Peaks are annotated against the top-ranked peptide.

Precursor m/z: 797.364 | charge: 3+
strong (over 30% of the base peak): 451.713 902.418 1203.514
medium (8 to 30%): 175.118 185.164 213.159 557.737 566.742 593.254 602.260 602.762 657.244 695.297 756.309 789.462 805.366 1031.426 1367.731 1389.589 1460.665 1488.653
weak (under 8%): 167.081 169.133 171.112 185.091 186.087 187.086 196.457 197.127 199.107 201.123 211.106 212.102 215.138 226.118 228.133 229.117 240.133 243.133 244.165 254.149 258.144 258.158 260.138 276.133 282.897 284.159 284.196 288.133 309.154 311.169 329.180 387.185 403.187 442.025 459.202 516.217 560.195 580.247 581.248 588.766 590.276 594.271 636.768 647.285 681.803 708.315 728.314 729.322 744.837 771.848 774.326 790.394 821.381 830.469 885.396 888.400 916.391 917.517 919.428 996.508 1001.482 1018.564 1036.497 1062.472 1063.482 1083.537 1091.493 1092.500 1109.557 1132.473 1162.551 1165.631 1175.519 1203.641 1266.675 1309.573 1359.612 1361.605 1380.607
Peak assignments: y5 = 594.271, y6 = 708.315, y7 = 805.366, y7^2 = 403.187, y8 = 902.418, y8^2 = 451.713, y9 = 1001.482, b2 = 288.133, b8 = 1031.426, b8^2 = 516.217, b9 = 1132.473, b9^2 = 566.742, b10 = 1203.514, b10^2 = 602.260, b11 = 1389.589, b11^2 = 695.297, b12 = 1488.653, b12^2 = 744.837, y8-17 = 885.396, y13-17^2 = 729.322, b9-18^2 = 557.737, b10-18^2 = 593.254, a2 = 260.138, a10 = 1175.519, a12 = 1460.665, internal-VP-28 = 169.133, internal-VP = 197.127, internal-PN = 212.102, internal-PPN = 309.154, internal-PNC[Carbamidomethyl]GM = 560.195, internal-PPNC[Carbamidomethyl]GM = 657.244, b10^2 M+1 = 602.762
Candidate sequences: {"TWHDRGYDTAWVPPNC[Carbamidomethyl]GMVK": "firm"}
Theoretical neutral mass: 2389.0732 Da
Cleavages seen: 9 of 19
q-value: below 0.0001
Organism: Sparus aurata
Precursor neutral mass: 2389.070 Da

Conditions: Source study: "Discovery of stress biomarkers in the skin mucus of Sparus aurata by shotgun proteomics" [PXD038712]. Sample from Sparus aurata. Sample conditions: material: skin mucus; treatment: hypoxia. The digestion used trypsin. The instrument was Q Exactive.